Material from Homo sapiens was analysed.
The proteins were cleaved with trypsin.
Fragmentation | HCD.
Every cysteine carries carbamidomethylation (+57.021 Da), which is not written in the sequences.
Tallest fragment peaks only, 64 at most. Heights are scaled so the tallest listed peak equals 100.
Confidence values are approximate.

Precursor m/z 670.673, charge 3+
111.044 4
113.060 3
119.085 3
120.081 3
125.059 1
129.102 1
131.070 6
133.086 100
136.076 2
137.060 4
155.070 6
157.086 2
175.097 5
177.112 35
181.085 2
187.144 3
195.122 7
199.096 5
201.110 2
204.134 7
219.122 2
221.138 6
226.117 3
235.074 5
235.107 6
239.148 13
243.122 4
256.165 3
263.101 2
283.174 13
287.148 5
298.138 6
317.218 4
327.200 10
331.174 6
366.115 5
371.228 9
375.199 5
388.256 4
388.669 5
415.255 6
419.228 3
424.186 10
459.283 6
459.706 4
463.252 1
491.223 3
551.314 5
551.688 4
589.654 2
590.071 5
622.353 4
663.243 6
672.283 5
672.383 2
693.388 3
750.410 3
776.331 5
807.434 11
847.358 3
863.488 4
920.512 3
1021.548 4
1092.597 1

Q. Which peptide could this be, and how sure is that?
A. M[+15.9949]SMPEALAAATINAAYALGK
Confidence: highly likely
Next best: n/a

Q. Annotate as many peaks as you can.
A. {"y1-H2O+": 129.102, "Imm-Y": 136.076, "y2+": 204.134, "b2+": 235.074, "y3+": 317.218, "b3+": 366.115, "y4-NH3+": 371.228, "y4+": 388.256, "y5+": 551.314, "y6+": 622.353, "b6+": 663.243, "y7+": 693.388, "b7+": 776.331, "y8+": 807.434, "b8+": 847.358, "y9+": 920.512, "y10+": 1021.548, "y11+": 1092.597}

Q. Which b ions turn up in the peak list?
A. b2, b3, b6, b7 and b8.

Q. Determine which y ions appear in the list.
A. y2, y3, y4, y5, y6, y7, y8, y9, y10 and y11.